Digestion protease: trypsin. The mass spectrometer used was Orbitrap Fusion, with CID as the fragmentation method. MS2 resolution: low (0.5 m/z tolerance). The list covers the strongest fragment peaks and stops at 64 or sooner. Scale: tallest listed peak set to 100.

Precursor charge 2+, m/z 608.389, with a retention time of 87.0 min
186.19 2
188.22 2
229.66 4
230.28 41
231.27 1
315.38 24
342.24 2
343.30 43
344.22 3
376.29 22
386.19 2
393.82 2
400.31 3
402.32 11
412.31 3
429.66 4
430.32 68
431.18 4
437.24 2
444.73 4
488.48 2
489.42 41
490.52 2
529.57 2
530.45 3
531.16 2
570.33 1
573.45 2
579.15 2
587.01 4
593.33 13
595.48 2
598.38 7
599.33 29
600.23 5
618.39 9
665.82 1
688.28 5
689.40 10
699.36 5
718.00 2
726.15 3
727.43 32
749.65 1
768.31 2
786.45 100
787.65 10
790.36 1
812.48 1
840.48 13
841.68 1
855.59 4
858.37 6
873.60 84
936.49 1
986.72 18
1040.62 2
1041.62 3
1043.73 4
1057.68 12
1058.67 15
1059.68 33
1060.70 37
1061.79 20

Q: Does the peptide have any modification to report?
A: Yes, list a TMT 6/10/11-plex tag on the N-terminus and a TMT 6/10/11-plex tag on K7.

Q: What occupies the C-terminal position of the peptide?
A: Lysine (K)

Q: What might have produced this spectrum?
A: [TMT6plex]-LSPAELK[TMT6plex]
Certainty: 99%
Lower-ranked matches: n/a

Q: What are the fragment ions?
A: y5 = 786.45, y6 = 873.60, b2 = 430.32, b1 = 343.30, y2 = 489.42, b5 = 727.43, precursor-18^2+ = 599.33, a1 = 315.38, y1 = 376.29, b6 = 840.48, a2 = 402.32, y4 = 689.40, y5 isotope = 787.65, y3 = 618.39, b4 = 598.38, a5 = 699.36, y6-18 = 855.59, b2 isotope = 431.18, b2-18 = 412.31, y2 isotope = 490.52, b6 isotope = 841.68

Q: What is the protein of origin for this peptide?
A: valine--tRNA ligase (PAPYR_5117, A0ABQ8UM49), residues 733 to 739 (shared; other genes: 1).

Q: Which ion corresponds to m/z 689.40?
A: Peak at m/z 689.40, assigned y4: the last 4 residues (AELK), charge 1+.

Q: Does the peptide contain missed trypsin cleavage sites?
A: The peptide contains none.

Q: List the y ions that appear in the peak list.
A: y1, y2, y3, y4, y5 and y6.